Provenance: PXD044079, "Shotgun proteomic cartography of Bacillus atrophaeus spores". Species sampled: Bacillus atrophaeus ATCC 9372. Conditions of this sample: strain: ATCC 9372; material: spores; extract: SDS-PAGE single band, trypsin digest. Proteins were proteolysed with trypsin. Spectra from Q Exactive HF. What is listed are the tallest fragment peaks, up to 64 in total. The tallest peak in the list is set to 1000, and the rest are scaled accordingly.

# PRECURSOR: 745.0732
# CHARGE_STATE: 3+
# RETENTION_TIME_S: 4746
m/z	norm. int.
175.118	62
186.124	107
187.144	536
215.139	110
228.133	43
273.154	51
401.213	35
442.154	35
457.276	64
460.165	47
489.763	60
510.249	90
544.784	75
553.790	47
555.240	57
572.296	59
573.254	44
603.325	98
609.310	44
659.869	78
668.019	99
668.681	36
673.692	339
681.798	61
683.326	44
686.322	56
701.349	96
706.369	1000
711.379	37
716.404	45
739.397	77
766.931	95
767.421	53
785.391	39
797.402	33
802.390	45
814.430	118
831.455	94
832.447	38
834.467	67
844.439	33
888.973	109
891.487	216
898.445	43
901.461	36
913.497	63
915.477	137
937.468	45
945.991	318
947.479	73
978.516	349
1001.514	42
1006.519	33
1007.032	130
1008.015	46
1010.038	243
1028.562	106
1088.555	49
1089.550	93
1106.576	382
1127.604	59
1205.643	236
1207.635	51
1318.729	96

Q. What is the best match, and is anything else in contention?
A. TLKNDETLLVQSGKPVGMFR (99%)

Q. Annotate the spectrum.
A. 175.118 = y1, 186.124 = int. GK, 187.144 = a2, 215.139 = b2, 228.133 = int. VQ, 273.154 = int. SGK, 401.213 = int. QSGK, 457.276 = b4, 460.165 = int. NDET, 489.763 = y9++, 510.249 = y4, 544.784 = y10-H2O++, 553.790 = y10++, 572.296 = b5, 603.325 = y11++, 609.310 = y5, 659.869 = y12++, 673.692 = y18+++, 701.349 = b6, 706.369 = y6, 716.404 = y13++, 739.397 = precursor-NH3+++, 766.931 = y14++, 802.390 = b7, 831.455 = y15++, 834.467 = y7, 888.973 = y16++, 891.487 = y8, 898.445 = b8-NH3, 915.477 = b8, 937.468 = y17-NH3++, 945.991 = y17++, 978.516 = y9, 1001.514 = y18-NH3++, 1010.038 = y18++, 1028.562 = b9, 1088.555 = y10-H2O, 1089.550 = y10-NH3, 1106.576 = y10, 1205.643 = y11, 1318.729 = y12